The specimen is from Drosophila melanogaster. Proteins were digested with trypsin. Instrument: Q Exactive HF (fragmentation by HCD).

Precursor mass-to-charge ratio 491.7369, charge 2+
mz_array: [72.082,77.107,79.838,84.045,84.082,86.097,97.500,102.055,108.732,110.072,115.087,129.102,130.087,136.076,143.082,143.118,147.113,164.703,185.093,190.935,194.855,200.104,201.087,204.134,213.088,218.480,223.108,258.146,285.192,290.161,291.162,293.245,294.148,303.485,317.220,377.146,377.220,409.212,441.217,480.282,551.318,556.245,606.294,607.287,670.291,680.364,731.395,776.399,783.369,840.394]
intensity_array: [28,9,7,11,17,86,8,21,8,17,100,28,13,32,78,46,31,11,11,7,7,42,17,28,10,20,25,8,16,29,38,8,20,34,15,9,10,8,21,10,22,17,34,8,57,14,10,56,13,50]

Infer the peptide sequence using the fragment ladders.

For precursor m/z 491.7369 and charge 2+: neutral mass 981.459 Da.

We read the y series from the C-terminus, starting from water plus a proton (19.018):
y1 147.113: +128.095 = K
y2 294.148: +147.035 = M(+15.99)
y3 441.217: +147.069 = F
y4 556.245: +115.028 = D
y5 670.291: +114.046 = N
y6 783.369: +113.078 = L/I
y7 840.394: +57.025 = G
Last y -> MH+ (whole peptide): 142.07 = a gap consistent with A + A

b series, N-terminal residue first, counted from a proton (1.007):
b2 143.082: +142.075 = a gap consistent with A + A
b3 200.104: +57.022 = G

Combined: {142.075}GLNDFM[Oxidation]K. These steps give only the mass of each gap. L stands for leucine or isoleucine, which have the same mass.

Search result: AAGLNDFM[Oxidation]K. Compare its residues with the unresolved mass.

Gap 142.075 -> AA (142.074)
The whole peptide comes to 981.459 Da, against 981.459 measured.

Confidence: 0.99
Annotated peaks: 84.082 -> imm K-NH3, 86.097 -> imm L/I, 115.087 -> a2, 129.102 -> y1-H2O, 130.087 -> y1-NH3, 143.082 -> b2, 147.113 -> y1, 200.104 -> b3, 294.148 -> y2, 377.146 -> internal NDF, 377.220 -> y3-CH4SO, 441.217 -> y3, 556.245 -> y4, 606.294 -> y5-CH4SO, 670.291 -> y5, 776.399 -> y7-CH4SO, 783.369 -> y6, 840.394 -> y7